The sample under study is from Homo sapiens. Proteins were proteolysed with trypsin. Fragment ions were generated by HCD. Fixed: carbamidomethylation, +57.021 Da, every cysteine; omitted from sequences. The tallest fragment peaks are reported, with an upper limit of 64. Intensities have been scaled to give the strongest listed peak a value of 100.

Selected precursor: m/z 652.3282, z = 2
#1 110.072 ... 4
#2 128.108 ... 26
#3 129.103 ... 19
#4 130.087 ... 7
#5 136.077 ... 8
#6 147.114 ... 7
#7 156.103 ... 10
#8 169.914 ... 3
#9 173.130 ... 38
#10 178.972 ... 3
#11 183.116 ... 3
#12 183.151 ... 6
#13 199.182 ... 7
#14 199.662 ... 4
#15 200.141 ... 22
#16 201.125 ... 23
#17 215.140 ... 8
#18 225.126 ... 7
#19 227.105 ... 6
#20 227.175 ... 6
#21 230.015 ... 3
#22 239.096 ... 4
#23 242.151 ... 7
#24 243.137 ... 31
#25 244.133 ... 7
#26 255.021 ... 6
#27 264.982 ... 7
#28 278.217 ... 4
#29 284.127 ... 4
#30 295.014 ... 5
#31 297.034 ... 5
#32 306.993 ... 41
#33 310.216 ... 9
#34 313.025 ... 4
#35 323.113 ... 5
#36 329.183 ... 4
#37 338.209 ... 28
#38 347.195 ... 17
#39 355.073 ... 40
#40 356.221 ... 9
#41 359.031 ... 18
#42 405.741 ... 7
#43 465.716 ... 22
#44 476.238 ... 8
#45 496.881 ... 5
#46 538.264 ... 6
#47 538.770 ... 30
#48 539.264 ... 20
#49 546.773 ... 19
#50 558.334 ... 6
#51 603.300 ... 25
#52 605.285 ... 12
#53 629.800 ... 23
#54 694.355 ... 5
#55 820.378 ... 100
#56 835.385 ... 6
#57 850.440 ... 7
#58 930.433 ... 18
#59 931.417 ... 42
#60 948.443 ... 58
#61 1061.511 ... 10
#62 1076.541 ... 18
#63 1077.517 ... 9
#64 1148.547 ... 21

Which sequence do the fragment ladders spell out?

At charge 2+, a precursor m/z of 652.3282 gives a neutral mass of 1302.642 Da.

y ions, from the C-terminus, starting at water plus a proton (19.018):
y1 147.114: +128.096 = K
y3 347.195: +200.081 = possibly A + E (order not shown)
y4 476.238: +129.043 = E
y5 605.285: +129.047 = E
y7 820.378: +215.093 = possibly N + T, or Q + S (order not shown)
y8 948.443: +128.065 = Q
y9 1061.511: +113.068 = L/I
y10 1148.547: +87.036 = S
Interval from the last y ion to the full peptide (MH+): 155.10 = L/I with the terminal +42.01

Take a proton (1.007) as the start and read the b series from the N-terminus:
b1 156.103: +155.096 = L/I with the terminal +42.01
b2 243.137: +87.034 = S
b3 356.221: +113.084 = L/I

Partial sequence: (ac)-LSLQ[215.093]EE[200.081]K. L stands for leucine or isoleucine, which have the same mass.

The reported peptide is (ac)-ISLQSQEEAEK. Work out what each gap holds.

215.093 Da is SQ, whose residues add up to 215.091.
200.081 Da is AE, whose residues add up to 200.080.
The peptide's calculated mass is 1302.630 Da.

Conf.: 98%
Annotation: [(147.114, "y1 +K"), (347.195, "y3 +AE"), (476.238, "y4 +E"), (605.285, "y5 +E"), (820.378, "y7 +SQ"), (948.443, "y8 +Q"), (1061.511, "y9 +L"), (1148.547, "y10 +S"), (156.103, "b1 +(ac)-I"), (243.137, "b2 +S"), (356.221, "b3 +L"), (129.103, "y1-H2O"), (130.087, "y1-NH3"), (329.183, "y3-H2O"), (930.433, "y8-H2O"), (931.417, "y8-NH3"), (465.716, "y8-H2O^2+"), (225.126, "b2-H2O"), (338.209, "b3-H2O"), (128.108, "a1"), (215.140, "a2"), (173.130, "internal SL-CO"), (183.116, "internal SL-H2O"), (201.125, "internal SL"), (242.151, "internal LQ")]